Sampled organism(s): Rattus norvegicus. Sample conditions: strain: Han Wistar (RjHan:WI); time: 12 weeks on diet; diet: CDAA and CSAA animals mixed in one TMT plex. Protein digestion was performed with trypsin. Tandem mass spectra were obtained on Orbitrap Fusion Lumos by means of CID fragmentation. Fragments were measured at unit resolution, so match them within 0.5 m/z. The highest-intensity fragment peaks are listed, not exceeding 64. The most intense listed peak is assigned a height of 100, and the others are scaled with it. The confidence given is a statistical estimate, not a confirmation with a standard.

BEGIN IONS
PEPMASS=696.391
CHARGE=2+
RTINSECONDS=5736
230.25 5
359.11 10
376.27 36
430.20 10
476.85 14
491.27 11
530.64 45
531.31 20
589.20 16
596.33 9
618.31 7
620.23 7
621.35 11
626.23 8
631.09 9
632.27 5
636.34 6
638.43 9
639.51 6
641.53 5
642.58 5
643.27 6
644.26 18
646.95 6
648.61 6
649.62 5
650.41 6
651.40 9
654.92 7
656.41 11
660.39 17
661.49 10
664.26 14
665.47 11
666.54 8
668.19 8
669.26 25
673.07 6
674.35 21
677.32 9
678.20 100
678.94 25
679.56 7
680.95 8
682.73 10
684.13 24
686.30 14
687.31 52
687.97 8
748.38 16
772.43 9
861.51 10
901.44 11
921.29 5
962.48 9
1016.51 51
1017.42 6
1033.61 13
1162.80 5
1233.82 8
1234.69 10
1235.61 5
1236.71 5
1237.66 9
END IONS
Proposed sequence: (tmt)-EATIQEDK(tmt)
Confidence: almost certain, 99%
Runners-up: -
Chemical formula: C54[13C]8H104N12[15N]2O21 | Monoisotopic mass: 1390.7710 Da | Backbone bonds with an ion: 7 of 7 | Protein: Long-chain fatty acid transport protein 5 (Slc27a5, Q9ES38) | Taxon: Rattus norvegicus | Order not fixed by the main ion series: none
Marked peaks: {"359.11": "b(1)", "376.27": "y(1)", "430.20": "b(2)", "491.27": "y(2)", "531.31": "b(3)", "620.23": "y(3)", "626.23": "b(4)-H2O", "644.26": "b(4)", "687.31": "precursor-H2O 2+", "748.38": "y(4)", "772.43": "b(5)", "861.51": "y(5)", "901.44": "b(6)", "962.48": "y(6)", "1016.51": "b(7)", "1017.42": "b(7) 13C", "1033.61": "y(7)"}